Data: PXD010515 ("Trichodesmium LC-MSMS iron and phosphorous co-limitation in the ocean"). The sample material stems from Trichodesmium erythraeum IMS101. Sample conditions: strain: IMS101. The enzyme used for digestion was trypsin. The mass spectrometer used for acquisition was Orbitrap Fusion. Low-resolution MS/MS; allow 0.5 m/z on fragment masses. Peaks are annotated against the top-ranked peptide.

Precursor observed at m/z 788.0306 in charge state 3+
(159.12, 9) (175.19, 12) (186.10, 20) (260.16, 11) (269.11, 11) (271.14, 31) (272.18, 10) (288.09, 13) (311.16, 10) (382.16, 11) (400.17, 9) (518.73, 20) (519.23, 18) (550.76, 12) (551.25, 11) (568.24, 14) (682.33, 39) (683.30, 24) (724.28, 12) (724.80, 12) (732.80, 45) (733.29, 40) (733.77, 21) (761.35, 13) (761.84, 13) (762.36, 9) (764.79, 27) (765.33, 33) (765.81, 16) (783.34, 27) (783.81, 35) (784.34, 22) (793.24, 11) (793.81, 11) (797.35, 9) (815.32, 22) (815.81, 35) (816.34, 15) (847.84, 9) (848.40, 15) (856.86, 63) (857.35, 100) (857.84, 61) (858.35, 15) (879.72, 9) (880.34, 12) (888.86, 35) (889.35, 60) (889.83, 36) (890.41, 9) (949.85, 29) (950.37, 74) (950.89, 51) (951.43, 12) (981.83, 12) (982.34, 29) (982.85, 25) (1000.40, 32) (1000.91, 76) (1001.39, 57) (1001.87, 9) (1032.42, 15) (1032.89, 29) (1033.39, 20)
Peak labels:
y1: 175.19
y6: 682.33
y7: 797.35
y9(2+): 550.76
y13(2+): 765.33
y14(2+): 815.81
y15(2+): 889.35
y16(2+): 982.34
y17(2+): 1032.89
b3: 186.10
b5: 400.17
b7: 733.29
b14(2+): 783.81
b5-H2O: 382.16
b6-H2O: 568.24
imm(W): 159.12
Top candidate: AGGLTWFTPSEDRM[Oxidation]DSGLYSR
Conf.: 99%
Other possibilities: nothing close
Modifications: oxidation on M14
Source protein: ATP-dependent zinc metalloprotease FtsH (ftsH, Q10Y67)
Position in protein: 448-468
Species: Trichodesmium erythraeum
Order not shown by the fragments: A1-G3, P9-D12, R13-M14, S16-S20